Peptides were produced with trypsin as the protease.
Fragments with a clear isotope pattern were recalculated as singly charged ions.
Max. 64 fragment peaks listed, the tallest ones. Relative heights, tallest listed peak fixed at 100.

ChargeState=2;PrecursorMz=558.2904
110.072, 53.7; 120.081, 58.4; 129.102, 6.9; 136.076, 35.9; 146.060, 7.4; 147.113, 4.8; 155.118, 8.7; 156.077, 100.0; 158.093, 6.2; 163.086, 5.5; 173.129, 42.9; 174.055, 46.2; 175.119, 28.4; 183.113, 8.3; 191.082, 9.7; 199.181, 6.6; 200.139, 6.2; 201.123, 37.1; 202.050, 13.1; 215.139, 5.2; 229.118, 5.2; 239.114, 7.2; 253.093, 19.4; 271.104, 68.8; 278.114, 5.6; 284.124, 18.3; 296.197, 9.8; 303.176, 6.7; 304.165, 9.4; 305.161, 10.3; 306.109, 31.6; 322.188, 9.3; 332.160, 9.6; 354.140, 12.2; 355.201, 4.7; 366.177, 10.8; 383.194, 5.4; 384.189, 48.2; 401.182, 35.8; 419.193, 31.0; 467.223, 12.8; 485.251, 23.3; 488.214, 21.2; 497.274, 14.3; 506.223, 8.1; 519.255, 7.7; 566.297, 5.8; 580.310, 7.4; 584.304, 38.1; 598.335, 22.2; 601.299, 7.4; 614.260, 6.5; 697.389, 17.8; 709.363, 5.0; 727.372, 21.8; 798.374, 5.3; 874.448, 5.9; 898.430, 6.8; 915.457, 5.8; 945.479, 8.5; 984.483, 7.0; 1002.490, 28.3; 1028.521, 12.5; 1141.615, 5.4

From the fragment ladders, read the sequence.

Neutral mass 1114.566 Da (precursor m/z 558.2904, 2+).

The y ladder begins at 19.018 (water plus a proton) and is read from the C-terminus:
y1 156.077: +137.059 = H
y2 271.104: +115.027 = D
y3 384.189: +113.085 = L/I
y4 497.274: +113.085 = L/I
y5 584.304: +87.030 = S
y6 697.389: +113.085 = L/I
y 915.457: +218.068 = a gap (could be A + M(+15.99), or M + S, in either order)
y 1002.490: +87.033 = S
Difference between MH+ and the last y ion: 113.08 = L/I

With a proton (1.007) as the starting point, the b ladder from the N-terminus reads:
b2 201.123: +200.116 = a gap (could be L/I + S, or T + V, in either order)
b 419.193: +218.070 = a gap (could be A + M(+15.99), or M + S, in either order)

Reading, N- to C-terminus: LS[218.070 Da]LSLLDH (unresolved stretches are given as masses). Mass does not tell L from I, so L stands for either.

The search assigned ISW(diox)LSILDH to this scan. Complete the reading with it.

- W(diox): calculated 218.069, observed 218.070
Whole peptide: calculated 1114.566 Da, measured 1114.566.

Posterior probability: 0.90
What each peak is: imm. H at 110.072 | y(1) at 156.077 | a(2) at 173.129 | b(2)-H2O at 183.113 | b(2) at 201.123 | internal LD at 229.118 | y(2)-H2O at 253.093 | y(2) at 271.104 | internal SW(diox)-CO at 278.114 | internal W(diox)L-CO at 304.165 | internal SW(diox) at 306.109 | internal W(diox)L at 332.160 | y(3)-H2O at 366.177 | y(3) at 384.189 | b(3)-H2O at 401.182 | b(3) at 419.193 | y(4) at 497.274 | internal SW(diox)LS at 506.223 | y(5)-H2O at 566.297 | y(5) at 584.304 | b(5)-H2O at 601.299 | y(6) at 697.389 | y(7) at 915.457 | y(8)-H2O at 984.483 | y(8) at 1002.490